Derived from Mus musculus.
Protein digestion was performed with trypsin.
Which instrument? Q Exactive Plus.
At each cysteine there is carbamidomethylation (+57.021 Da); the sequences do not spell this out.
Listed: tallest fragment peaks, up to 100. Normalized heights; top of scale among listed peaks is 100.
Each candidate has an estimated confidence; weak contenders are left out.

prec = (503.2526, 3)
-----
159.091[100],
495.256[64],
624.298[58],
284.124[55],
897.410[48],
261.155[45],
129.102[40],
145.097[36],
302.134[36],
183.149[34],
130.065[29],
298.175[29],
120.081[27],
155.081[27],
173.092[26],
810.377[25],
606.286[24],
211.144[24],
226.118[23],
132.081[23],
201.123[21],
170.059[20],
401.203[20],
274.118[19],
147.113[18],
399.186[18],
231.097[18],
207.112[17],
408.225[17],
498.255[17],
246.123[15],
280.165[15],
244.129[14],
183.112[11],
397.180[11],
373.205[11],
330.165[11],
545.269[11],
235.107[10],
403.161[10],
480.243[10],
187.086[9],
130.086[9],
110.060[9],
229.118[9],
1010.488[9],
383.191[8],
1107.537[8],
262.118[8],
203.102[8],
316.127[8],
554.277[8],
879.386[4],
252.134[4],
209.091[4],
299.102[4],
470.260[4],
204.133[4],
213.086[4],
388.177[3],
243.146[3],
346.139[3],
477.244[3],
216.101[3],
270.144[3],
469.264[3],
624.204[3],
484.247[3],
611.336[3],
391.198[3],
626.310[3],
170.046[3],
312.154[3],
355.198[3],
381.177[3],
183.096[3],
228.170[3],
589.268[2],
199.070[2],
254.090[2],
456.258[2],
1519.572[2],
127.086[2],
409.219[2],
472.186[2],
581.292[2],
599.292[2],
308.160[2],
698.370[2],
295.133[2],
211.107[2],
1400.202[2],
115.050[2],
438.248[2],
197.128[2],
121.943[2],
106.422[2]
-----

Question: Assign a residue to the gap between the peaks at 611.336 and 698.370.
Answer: The match is serine (S): gap 87.034, residue mass 87.032.

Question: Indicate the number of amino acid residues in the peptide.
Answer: The peptide has 13 residues.

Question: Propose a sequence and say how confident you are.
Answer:
1) ATEVPLSWESFNK (prob. 99%)

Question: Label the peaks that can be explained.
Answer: 159.091 = imm W, 495.256 = y_4, 624.298 = y_5, 284.124 = b_3-H2O, 897.410 = y_7, 261.155 = y_2, 129.102 = y_1-H2O, 145.097 = a_2, 302.134 = b_3, 183.149 = int PL-CO, 298.175 = int PLS, 120.081 = imm F, 155.081 = b_2-H2O, 173.092 = b_2, 810.377 = y_6, 606.286 = y_5-H2O, 211.144 = int PL, 201.123 = int LS, 401.203 = b_4, 274.118 = int SW, 147.113 = y_1, 231.097 = int TE, 207.112 = int SF-CO, 408.225 = y_3, 498.255 = b_5, 246.123 = int SW-CO, 280.165 = int PLS-H2O, 244.129 = y_2-NH3, 183.112 = int LS-H2O, 397.180 = y_6-NH3++, 373.205 = a_4, 330.165 = int TEV, 545.269 = y_9-H2O++, 235.107 = int SF, 403.161 = int SWE, 480.243 = b_5-H2O, 130.086 = y_1-NH3, 229.118 = int EV, 1010.488 = y_8, 383.191 = b_4-H2O, 1107.537 = y_9, 262.118 = int FN, 203.102 = int TE-CO, 316.127 = int WE, 554.277 = y_9++, 470.260 = a_5, 213.086 = int TE-H2O, 243.146 = y_2-H2O, 477.244 = y_4-H2O, 611.336 = b_6, 391.198 = y_3-NH3, 312.154 = int TEV-H2O, 698.370 = b_7, 211.107 = int EV-H2O, 197.128 = int VP

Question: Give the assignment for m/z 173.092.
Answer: That's b_2 at m/z 173.092, in other words the first 2 residues (AT), charge 1+.

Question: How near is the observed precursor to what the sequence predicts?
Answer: Expected m/z 503.2524; deviation +0.3 ppm.